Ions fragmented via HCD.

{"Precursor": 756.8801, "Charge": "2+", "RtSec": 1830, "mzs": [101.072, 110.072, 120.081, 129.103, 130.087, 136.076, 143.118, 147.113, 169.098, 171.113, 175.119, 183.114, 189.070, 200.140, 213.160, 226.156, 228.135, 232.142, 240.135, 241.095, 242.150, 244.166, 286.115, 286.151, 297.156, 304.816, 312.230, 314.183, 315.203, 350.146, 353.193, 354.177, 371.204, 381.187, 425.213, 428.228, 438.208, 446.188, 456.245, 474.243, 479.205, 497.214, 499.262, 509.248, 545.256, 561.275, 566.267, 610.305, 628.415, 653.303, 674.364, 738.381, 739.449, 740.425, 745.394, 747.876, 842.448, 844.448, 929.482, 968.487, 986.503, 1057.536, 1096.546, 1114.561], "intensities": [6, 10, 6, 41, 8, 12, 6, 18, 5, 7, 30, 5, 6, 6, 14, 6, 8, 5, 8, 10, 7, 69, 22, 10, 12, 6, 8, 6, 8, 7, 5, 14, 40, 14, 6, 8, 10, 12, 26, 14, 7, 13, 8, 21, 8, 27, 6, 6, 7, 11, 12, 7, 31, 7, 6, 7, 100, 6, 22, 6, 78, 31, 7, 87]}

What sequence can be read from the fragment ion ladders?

The precursor, m/z 756.8801 with charge state 2+, has neutral mass 1511.746 Da.

In the y series, reading runs from the C-terminus and begins at water plus a proton (19.018):
y1 175.119: +156.101 = R
y2 232.142: +57.023 = G
y(n) 474.243: +242.101 = a gap that fits N + Q (order open)
y(n) 561.275: +87.032 = S
y(n) 674.364: +113.089 = L/I
y(n) 745.394: +71.030 = A
y(n) 842.448: +97.054 = P
y(n) 929.482: +87.034 = S
y(n) 986.503: +57.021 = G
y(n) 1057.536: +71.033 = A
y(n) 1114.561: +57.025 = G
Remaining mass between the last y ion and MH+: 398.19 = a stretch that the mass alone does not identify

The b ladder begins at 1.007 (a proton) and is read from the N-terminus:
b(n) 286.115: +285.108 = a stretch that the mass alone does not identify
b(n) 1096.546: +810.431 = a stretch that the mass alone does not identify

Given the precursor mass, the b ion at 286.115 and the y ion at 1114.561 break bonds that are 113.08 apart: L/I
Given the precursor mass, the b ion at 1096.546 and the y ion at 474.243 break bonds that are 57.03 apart: G
Given the precursor mass, the b ion at 1096.546 and the y ion at 232.142 break bonds that are 185.07 apart: a gap that fits A + N, or G + Q (order open)

Putting the steps together: {285.108}LGAGSPALSG{185.07}GR. This is not a full sequence. I and L are not distinguished.

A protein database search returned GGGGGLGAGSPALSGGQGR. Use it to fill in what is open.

285.108 = GGGGG (calculated 285.107)
185.07 = GQ (calculated 185.080)
Total: 1511.744 Da calculated, 1511.746 Da from the precursor.

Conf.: 99%
Peak annotations: 175.119 = y1+, 232.142 = y2+, 474.243 = y5+, 561.275 = y6+, 674.364 = y7+, 745.394 = y8+, 842.448 = y9+, 929.482 = y10+, 986.503 = y11+, 1057.536 = y12+, 1114.561 = y13+, 286.115 = b5+, 1096.546 = b15+, 968.487 = y11-H2O+, 381.187 = b6-H2O+, 438.208 = b7-H2O+, 509.248 = b8-H2O+, 566.267 = b9-H2O+, 653.303 = b10-H2O+, 747.876 = precursor-H2O++, 143.118 = int. GL-CO, 169.098 = int. PA, 171.113 = int. GL, 228.135 = int. GGL, 242.150 = int. LGA, 101.072 = Q immonium